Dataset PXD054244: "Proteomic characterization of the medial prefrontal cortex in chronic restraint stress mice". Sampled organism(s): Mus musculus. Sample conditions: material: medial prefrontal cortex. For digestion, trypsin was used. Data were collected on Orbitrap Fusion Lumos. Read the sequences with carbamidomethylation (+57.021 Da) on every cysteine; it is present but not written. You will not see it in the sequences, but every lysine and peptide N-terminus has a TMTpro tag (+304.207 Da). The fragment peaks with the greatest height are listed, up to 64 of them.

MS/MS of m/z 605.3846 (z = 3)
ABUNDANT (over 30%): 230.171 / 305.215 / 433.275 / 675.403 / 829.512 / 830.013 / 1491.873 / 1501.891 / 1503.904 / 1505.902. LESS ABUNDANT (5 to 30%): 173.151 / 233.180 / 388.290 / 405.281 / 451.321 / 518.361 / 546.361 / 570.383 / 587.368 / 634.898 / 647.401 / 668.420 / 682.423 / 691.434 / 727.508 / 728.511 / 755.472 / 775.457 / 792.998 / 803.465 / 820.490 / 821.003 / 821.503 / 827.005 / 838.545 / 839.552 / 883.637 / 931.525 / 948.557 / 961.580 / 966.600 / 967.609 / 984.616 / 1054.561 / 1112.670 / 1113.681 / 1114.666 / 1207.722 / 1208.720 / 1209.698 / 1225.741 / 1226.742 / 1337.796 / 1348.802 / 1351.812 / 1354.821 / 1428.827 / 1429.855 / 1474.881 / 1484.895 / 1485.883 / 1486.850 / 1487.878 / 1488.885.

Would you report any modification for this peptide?
Negative.

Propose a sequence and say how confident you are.
QIEQQKK
Chance of being right: 0.99

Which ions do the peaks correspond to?
y1 = 451.32 | y2 = 883.64 | y4++ = 570.38 | y5++ = 634.90 | y6++ = 691.43 | b1 = 433.28 | b2 = 546.36 | b3 = 675.40 | b4 = 803.47 | b5 = 931.53 | b6++ = 682.42 | a1 = 405.28 | a2 = 518.36 | a3 = 647.40 | cleaved tag = 305.22

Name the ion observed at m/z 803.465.
m/z 803.465, ion b4, the first 4 residues (QIEQ), charge 1+.

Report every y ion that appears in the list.
y1, y2, y4, y5 and y6.